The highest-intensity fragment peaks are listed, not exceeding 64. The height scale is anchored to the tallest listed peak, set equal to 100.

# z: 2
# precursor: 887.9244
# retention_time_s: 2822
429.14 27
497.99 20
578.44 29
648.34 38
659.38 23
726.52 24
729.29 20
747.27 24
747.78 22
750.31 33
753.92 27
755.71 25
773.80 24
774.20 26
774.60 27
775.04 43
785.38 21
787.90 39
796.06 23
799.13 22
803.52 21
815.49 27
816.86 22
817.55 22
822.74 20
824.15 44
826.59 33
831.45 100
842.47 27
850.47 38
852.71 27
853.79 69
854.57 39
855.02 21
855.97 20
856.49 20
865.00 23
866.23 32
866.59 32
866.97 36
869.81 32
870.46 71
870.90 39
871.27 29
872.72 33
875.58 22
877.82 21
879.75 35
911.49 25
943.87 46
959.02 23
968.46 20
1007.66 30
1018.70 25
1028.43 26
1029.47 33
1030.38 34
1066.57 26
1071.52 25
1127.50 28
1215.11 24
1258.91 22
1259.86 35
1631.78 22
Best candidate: KGMSIMVFSTDESTNK
Confidence in the match: very likely
Elemental formula: C74H123N19O27S2
Calculated mass: 1773.8277 Da
Precursor mass error: +3.7 ppm
Share of listed intensity explained: 13%
Bonds covered: 4 of 15
Precursor neutral mass: 1773.834 Da
Order not shown by the fragments: G2-M6, F8-D11, E12-K16
Fragment annotation: 578.44 [y(5)], 1028.43 [y(9)], 1127.50 [y(10)], 824.15 [y(15)(2+)], 648.34 [b(6)], 747.27 [b(7)], 729.29 [b(7)-H2O], 879.75 [p-NH3(2+)]

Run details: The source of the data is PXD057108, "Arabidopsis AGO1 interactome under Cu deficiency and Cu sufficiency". The sample under study is from Arabidopsis thaliana. Conditions of this sample: strain: Col-0; material: seedlings; time: 12 days growth; extract: Strep-Tactin affinity purification of TST-AGO1 complexes. Enzyme used for proteolysis: trypsin. Note that the data were acquired on Orbitrap Fusion with CID fragmentation. Fragment m/z values are accurate only to about 0.5.